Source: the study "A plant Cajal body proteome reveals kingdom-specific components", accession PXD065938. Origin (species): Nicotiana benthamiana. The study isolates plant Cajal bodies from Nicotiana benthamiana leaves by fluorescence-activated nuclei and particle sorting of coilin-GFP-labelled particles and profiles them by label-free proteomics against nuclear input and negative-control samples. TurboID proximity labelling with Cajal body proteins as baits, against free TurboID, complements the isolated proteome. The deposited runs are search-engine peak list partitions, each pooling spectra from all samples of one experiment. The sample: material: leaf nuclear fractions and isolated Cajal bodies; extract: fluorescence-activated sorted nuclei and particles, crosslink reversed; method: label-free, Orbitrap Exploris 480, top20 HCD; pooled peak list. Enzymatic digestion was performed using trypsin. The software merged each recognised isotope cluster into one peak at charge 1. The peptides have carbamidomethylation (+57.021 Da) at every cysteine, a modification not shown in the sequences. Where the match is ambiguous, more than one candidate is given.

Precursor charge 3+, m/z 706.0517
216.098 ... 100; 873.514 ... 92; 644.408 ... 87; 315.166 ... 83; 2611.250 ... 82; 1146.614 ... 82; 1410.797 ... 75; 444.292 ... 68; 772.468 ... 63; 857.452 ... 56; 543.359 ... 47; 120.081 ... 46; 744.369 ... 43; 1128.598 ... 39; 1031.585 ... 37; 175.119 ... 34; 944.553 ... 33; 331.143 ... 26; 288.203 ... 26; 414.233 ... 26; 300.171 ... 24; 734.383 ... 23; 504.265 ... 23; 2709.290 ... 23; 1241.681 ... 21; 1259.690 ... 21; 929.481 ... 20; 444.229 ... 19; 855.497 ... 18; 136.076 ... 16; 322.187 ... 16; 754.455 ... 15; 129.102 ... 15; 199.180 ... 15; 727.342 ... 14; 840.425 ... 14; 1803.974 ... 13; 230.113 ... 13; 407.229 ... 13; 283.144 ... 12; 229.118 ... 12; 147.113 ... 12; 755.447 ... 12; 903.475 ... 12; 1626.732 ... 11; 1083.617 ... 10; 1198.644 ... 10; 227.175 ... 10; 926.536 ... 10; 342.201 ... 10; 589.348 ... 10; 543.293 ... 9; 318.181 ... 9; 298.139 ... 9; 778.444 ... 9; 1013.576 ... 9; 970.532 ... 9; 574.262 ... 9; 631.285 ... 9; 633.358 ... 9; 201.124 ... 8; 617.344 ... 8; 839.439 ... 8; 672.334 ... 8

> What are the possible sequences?
1. TNVVCGLLIDSATQTVGVIR - almost certain

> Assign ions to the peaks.
175.12 -> y1; 199.18 -> int LL-CO; 201.12 -> int TV; 216.10 -> b2; 227.18 -> int LL; 229.12 -> int ID; 230.11 -> int TQ; 288.20 -> y2; 298.14 -> b3-NH3; 315.17 -> b3; 331.14 -> int CGL; 342.20 -> int LID; 414.23 -> b4; 444.23 -> int CGLL; 444.29 -> y4; 543.36 -> y5; 574.26 -> b5; 631.29 -> b6; 644.41 -> y6; 727.34 -> b7-NH3; 744.37 -> b7; 754.46 -> y7-H2O; 755.45 -> y7-NH3; 772.47 -> y7; 839.44 -> b8-H2O; 840.43 -> b8-NH3; 855.50 -> y8-H2O; 857.45 -> b8; 873.51 -> y8; 926.54 -> y9-H2O; 944.55 -> y9; 970.53 -> b9; 1013.58 -> y10-H2O; 1031.59 -> y10; 1128.60 -> y11-H2O; 1146.61 -> y11; 1241.68 -> y12-H2O; 1259.69 -> y12

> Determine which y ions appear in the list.
y1, y2, y4, y5, y6, y7, y8, y9, y10, y11 and y12.

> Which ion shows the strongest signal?
m/z 216.098: b2, the first 2 residues (TN), charge 1+.

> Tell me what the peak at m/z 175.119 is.
At m/z 175.119: y1, corresponding to the last residue (R), charge 1+.

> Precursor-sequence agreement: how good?
The theoretical m/z is 706.0525, which gives an error of -1.2 ppm.